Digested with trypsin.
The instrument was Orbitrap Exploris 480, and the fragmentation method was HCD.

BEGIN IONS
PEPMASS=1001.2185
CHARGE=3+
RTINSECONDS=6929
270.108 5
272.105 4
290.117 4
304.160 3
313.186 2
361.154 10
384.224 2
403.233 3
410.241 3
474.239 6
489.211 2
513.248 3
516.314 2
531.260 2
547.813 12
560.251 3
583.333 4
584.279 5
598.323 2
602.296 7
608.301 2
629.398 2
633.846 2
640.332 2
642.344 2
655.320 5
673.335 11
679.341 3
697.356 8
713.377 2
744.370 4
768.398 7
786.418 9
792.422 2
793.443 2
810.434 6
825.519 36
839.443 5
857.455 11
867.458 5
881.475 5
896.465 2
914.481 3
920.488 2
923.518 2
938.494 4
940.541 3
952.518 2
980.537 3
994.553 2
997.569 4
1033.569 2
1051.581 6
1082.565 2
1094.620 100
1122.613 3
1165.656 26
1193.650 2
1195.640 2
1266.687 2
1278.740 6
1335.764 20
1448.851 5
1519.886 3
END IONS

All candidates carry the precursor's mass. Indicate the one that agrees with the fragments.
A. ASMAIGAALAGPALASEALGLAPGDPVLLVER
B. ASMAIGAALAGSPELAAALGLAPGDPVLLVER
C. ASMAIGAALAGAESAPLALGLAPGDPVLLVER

ASMAIGAALAGPALASEALGLAPGDPVLLVER, choice A.

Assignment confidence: 99%
Interpreted peaks:
- y10, 1094.62
- y7, 825.52
- y11, 1165.66
- y13, 1335.76
- y10^2, 547.81
- b8, 673.34
- b10, 857.46
- b4, 361.15
- b9, 786.42
- b7, 602.30
- b5, 474.24
- y12, 1278.74
- y14, 1448.85
- b8-H2O, 655.32
- internal PGD, 270.11
- b10-H2O, 839.44
- y11^2, 583.33
- y9, 997.57
- b3, 290.12
- b3-H2O, 272.11
- y3, 403.23
- b11, 914.48
- b6-H2O, 513.25
- y9-NH3, 980.54
- y8, 940.54
- y15, 1519.89
- y2, 304.16
- b6, 531.26
- y4, 516.31
- y5, 629.40
- b11-H2O, 896.47
- b13, 1082.57
- b14, 1195.64
- y8-NH3, 923.52
- b15, 1266.69
- internal AIGA, 313.19